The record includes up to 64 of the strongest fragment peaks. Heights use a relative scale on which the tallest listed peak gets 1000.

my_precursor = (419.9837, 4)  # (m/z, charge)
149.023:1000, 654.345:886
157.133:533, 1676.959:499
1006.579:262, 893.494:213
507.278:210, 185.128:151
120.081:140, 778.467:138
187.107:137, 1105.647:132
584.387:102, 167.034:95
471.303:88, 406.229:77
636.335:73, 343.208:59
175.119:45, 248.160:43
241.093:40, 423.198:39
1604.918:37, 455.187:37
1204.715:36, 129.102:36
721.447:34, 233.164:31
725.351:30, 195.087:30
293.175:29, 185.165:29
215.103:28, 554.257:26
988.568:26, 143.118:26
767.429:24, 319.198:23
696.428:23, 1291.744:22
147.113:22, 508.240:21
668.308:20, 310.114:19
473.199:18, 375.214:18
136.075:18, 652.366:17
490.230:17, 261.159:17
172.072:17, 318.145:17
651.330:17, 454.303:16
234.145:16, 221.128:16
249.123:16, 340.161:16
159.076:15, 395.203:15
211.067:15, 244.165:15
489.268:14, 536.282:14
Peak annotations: y(1) +R (175.119), y(3) +PA (343.208), y(4) +K (471.303), y(5) +I (584.387), y(6) +H (721.447), y(7) +G (778.467), y(8) +D (893.494), y(9) +I (1006.579), y(10) +V (1105.647), y(11) +V (1204.715), y(12) +S (1291.744), b(2) +DV (215.103), b(5) +NGS (473.199), y(9)-H2O (988.568), b(5)-H2O (455.187), b(6)-H2O (554.257), a(2) (187.107), internal-DGH (310.114), internal-IDGH (423.198)
Putative IDs:
1. DVNGSVVIDGHIKPAR - almost certain
Chemical formula: C72H121N23O23
Mass error: +3.1 ppm
Explained intensity: 25%
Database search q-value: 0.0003
Taxon: Candidatus Nitrosocaldus
Observed mass: 1675.906 Da

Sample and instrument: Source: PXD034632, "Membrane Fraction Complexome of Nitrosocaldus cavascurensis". In terms of species, the sample is from Candidatus Nitrosocaldus cavascurensis. Conditions of this sample: material: cell membrane fraction; medium: freshwater medium with 1 mM ammonium chloride and 1 mM pyruvate; setting: bioreactor batch culture at 68 °C, pH 7.0; extract: n-dodecyl-beta-D-maltoside solubilized membrane proteins, blue-native PAGE gel bands. Protein digestion was performed with trypsin. Recorded on Q Exactive HF. Where isotope peaks gave a fragment's charge, it was converted to its singly charged m/z.